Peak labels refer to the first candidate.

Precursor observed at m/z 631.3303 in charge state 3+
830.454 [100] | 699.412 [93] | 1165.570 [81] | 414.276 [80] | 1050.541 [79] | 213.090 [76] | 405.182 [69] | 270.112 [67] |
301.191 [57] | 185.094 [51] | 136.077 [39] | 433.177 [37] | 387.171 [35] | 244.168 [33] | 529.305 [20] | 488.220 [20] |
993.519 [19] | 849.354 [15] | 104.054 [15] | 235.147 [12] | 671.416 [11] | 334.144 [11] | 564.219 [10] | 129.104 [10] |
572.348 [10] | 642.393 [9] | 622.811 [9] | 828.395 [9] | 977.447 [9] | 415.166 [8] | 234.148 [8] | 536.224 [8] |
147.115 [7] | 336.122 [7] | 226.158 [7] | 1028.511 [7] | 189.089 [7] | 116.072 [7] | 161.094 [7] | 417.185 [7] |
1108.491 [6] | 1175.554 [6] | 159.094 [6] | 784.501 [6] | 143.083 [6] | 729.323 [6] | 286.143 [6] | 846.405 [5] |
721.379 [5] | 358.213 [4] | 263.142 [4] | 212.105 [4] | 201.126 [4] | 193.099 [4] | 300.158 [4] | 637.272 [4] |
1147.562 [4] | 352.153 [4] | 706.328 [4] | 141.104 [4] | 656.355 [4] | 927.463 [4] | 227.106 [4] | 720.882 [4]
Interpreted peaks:
147.115 → y1 +K
244.168 → y2 +P
358.213 → y3 +N
572.348 → y5 +TI
671.416 → y6 +V
784.501 → y7 +I
846.405 → b8
977.447 → b9 +M
1108.491 → b10 +M
129.104 → y1-H2O
226.158 → y2-H2O
828.395 → b8-H2O
104.054 → immonium M
Rank 1: DRTGLTDSMMIVTINPK, 0.90
Formula: C79H138N22O27S2
Observed mass: 1890.969 Da
Probable second peptide in the scan: STYVEGLLTVVHDQDSK (3+, m/z 630.99): b2 189.089, y2 234.148, b3 352.153, y6 729.323, y8 927.463, y9 1028.511

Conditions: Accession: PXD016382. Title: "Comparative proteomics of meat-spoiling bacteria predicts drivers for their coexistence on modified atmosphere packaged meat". enzyme=trypsin. How were the spectra acquired? On Q Exactive HF-X, using HCD.